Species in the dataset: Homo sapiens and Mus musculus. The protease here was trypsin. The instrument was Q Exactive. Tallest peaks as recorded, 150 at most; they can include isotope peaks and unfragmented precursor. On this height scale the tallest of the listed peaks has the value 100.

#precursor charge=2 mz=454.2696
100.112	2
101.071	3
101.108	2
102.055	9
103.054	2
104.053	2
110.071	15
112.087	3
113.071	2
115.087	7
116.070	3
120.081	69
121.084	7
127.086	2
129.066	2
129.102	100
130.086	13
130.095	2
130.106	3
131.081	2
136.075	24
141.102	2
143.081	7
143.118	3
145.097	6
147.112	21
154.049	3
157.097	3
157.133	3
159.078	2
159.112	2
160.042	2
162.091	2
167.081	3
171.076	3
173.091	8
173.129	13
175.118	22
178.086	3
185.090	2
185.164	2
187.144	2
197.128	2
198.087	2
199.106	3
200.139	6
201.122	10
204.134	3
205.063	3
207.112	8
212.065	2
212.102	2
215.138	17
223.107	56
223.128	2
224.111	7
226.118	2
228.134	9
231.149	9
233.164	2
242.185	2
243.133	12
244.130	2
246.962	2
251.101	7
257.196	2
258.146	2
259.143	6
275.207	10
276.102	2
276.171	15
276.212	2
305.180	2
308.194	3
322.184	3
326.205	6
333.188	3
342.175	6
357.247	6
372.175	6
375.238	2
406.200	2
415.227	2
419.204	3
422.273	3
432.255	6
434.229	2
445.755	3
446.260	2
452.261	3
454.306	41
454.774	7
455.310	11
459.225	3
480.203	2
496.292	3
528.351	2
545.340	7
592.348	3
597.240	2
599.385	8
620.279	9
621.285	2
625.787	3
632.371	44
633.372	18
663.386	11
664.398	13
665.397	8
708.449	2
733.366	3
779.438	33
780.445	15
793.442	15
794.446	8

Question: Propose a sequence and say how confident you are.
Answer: KFSIVGTR
Estimated probability: 98%

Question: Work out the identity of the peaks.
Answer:
  101.11 a1
  112.09 R-17 immonium
  120.08 F immonium
  121.08 F immonium iso1
  175.12 y1
  258.15 internal VGT
  259.14 b2-17
  276.17 b2
  333.19 y3
  415.23 y4-17
  432.26 y4
  445.76 prec-17^2+
  446.26 prec-17^2+ iso1
  545.34 y5
  632.37 b6
  633.37 b6 iso1
  779.44 y7
  780.45 y7 iso1